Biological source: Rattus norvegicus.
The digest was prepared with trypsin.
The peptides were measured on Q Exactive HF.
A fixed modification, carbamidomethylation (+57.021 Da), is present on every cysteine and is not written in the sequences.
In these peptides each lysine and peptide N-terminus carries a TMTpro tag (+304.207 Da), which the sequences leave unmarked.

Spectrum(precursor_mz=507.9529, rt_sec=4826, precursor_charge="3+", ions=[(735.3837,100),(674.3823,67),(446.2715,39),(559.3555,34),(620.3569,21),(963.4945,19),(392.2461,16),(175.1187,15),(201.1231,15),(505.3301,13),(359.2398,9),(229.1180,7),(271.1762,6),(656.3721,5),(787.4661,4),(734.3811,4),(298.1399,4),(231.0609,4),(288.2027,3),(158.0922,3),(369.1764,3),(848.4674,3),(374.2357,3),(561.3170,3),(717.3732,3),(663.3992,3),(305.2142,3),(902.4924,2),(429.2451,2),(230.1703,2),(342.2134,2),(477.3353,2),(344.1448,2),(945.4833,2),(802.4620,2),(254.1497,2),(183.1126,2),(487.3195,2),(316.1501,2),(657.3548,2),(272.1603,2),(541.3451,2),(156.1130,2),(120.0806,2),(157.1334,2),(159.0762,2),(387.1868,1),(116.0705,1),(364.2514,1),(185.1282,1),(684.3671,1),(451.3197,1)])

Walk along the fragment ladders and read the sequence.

The precursor at m/z 507.9529, charge 3+, has a neutral mass of 1520.837 Da.

y fragments, read from the C-terminus, starting with one water and one proton (19.018):
y1 175.1187: +156.1009 = R
y2 288.2027: +113.0840 = L/I
y3 359.2398: +71.0371 = A
y4 446.2715: +87.0317 = S
y5 559.3555: +113.0840 = L/I
y6 674.3823: +115.0268 = D
y7 787.4661: +113.0838 = L/I
y8 902.4924: +115.0263 = D
MH+ exceeds the last y ion by 619.35, corresponding to an open gap

b fragments, read from the N-terminus, starting with one proton (1.007):
b1 392.2461: +391.2388 = S with the terminal +304.21
b2 505.3301: +113.0840 = L/I
b3 620.3569: +115.0268 = D
b4 735.3837: +115.0268 = D
b5 848.4674: +113.0837 = L/I
b6 963.4945: +115.0271 = D

Answer: the peptide is SLDDIDLSALR, with calculated mass 1520.837 Da. The ladders do not distinguish L from I.

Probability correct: 99%
Interpreted peaks: 157.1334 is int AL-CO; 158.0922 is y_1-NH3; 159.0762 is int SA; 175.1187 is y_1; 183.1126 is int LS-H2O; 185.1282 is int AL; 201.1231 is int LS; 229.1180 is int LD; 231.0609 is int DD; 254.1497 is int LSA-H2O; 271.1762 is y_2-NH3; 272.1603 is int LSA; 288.2027 is y_2; 298.1399 is int DLS-H2O; 305.2142 is tag ion; 316.1501 is int DLS; 342.2134 is y_3-NH3; 344.1448 is int LDD; 359.2398 is y_3; 364.2514 is a_1; 387.1868 is int DLSA; 392.2461 is b_1; 429.2451 is y_4-NH3; 446.2715 is y_4; 477.3353 is a_2; 487.3195 is b_2-H2O; 505.3301 is b_2; 541.3451 is y_5-H2O; 559.3555 is y_5; 620.3569 is b_3; 656.3721 is y_6-H2O; 657.3548 is y_6-NH3; 674.3823 is y_6; 717.3732 is b_4-H2O; 735.3837 is b_4; 787.4661 is y_7; 848.4674 is b_5; 902.4924 is y_8; 945.4833 is b_6-H2O; 963.4945 is b_6